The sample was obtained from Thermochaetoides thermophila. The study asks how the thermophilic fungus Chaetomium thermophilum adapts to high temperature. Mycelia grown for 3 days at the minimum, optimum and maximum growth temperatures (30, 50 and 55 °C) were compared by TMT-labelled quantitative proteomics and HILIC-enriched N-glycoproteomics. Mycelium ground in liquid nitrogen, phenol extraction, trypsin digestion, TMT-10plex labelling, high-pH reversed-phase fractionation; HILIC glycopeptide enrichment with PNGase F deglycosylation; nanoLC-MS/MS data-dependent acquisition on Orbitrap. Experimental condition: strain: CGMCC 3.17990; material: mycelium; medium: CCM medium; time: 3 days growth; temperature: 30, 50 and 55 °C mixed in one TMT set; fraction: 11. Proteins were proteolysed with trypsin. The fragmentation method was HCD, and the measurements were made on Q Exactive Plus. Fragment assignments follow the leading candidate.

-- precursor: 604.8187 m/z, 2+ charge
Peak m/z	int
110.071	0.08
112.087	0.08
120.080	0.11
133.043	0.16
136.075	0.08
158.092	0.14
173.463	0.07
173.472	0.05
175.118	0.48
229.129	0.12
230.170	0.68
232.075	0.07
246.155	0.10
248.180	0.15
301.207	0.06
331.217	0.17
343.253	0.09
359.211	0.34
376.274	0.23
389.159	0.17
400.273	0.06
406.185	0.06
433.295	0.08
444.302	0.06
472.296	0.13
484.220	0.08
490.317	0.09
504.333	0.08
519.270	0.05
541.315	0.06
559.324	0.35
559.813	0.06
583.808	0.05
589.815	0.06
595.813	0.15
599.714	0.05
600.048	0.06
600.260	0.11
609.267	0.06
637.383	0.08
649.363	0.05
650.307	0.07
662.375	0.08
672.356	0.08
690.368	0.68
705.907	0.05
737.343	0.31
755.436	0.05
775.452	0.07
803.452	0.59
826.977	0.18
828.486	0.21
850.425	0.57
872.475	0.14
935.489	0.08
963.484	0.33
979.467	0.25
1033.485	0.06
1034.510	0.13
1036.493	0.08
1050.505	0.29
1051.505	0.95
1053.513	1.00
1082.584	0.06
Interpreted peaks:
175.118 → y1
246.155 → y2
406.185 → y3
519.270 → y4
650.307 → y5
737.343 → y6
850.425 → y7
359.211 → b1
472.296 → b2
559.324 → b3
690.368 → b4
803.452 → b5
963.484 → b6
1034.510 → b7
158.092 → y1-17
229.129 → y2-17
389.159 → y3-17
541.315 → b3-18
672.356 → b4-18
331.217 → a1
444.302 → a2
662.375 → a4
775.452 → a5
935.489 → a6
595.813 → parent-18^2
232.075 → internal C(cam)A
112.087 → immonium R-17
133.043 → immonium C(cam)
230.170 → cleaved tag
Proposed peptides: {"(tmt)-ELSMLC(cam)AR": 0.99}
Modifications: a TMT 6/10/11-plex tag on the N-terminus and carbamidomethylation on C6
Precursor mass error: -2.3 ppm
Explained intensity: 55%
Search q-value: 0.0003
Protein match: Large ribosomal subunit protein mL44 (CTHT_0032460, G0S570)
Residues: 345-352
Species: Chaetomium thermophilum
Observed mass: 1207.623 Da